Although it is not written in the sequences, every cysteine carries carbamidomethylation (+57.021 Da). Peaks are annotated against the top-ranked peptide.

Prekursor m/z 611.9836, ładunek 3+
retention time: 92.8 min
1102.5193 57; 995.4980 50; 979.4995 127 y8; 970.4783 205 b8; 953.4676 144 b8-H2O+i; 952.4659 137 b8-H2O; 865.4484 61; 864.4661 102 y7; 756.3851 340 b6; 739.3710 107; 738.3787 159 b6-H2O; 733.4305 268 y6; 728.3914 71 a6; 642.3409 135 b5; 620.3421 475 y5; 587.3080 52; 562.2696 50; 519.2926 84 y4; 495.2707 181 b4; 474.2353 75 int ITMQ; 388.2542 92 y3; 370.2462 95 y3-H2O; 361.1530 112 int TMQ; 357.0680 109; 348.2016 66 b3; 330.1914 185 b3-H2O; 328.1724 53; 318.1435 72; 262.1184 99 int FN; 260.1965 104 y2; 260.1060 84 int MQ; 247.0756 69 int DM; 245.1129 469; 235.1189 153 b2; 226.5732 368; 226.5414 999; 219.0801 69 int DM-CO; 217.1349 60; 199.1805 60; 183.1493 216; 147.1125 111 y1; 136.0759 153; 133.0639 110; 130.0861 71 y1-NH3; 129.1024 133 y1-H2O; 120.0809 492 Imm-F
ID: HPIFFNVDMITMQIK (prob. 99%)
Modified residues: none; Formula: C85H132N20O21S2; Calculated mass: 1832.9317 Da; Mass error: -1.5 ppm; Share of listed intensity explained: 59%; Cleavages seen: 13 of 14; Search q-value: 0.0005; Protein match: Dipeptidase PepV (CBS1_03645, A0ABX5QR39); Taxon: Fervidobacterium changbaicum

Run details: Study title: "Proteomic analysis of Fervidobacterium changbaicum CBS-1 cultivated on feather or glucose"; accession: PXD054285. The material is from Fervidobacterium changbaicum. Experimental condition: strain: CBS-1; genome: CP026721. Enzyme used for proteolysis: trypsin. For these measurements the instrument was Orbitrap Exploris 480.